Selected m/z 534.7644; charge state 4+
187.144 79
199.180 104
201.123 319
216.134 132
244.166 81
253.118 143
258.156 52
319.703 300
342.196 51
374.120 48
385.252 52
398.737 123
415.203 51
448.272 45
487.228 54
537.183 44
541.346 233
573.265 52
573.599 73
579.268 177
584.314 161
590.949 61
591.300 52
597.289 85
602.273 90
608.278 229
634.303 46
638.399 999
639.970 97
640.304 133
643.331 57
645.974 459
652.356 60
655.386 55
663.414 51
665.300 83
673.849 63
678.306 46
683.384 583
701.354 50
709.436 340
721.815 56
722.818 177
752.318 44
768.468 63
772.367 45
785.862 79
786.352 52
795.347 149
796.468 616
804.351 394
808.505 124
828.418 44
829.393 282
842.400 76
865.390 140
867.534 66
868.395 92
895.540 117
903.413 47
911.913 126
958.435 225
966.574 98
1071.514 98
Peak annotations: 253.118 [y2]; 487.228 [y4]; 643.331 [y5]; 772.367 [y6]; 829.393 [y7]; 415.203 [y7 2+]; 958.435 [y8]; 1071.514 [y9]; 665.300 [y11 2+]; 722.818 [y12 2+]; 804.351 [y13 2+]; 868.395 [y14 2+]; 579.268 [y14 3+]; 911.913 [y15 2+]; 608.278 [y15 3+]; 645.974 [y16 3+]; 201.123 [b2]; 795.347 [y13-H2O 2+]; 374.120 [internal DEE]; 537.183 [internal YDEE]
Leading candidate: SILSKYDEELEGERPHSF
Probability correct: 99%
Modifications: none | Molecular formula: C94H142N24O33 | Error: +5.3 ppm | Cleavages seen: 13 of 17 | Taxon: Homo sapiens | Precursor neutral mass: 2135.028 Da | Order not shown by the fragments: S1-I2, P15-H16, S17-F18

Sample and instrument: The sample was taken from Homo sapiens. The experiment used HCD for fragmentation.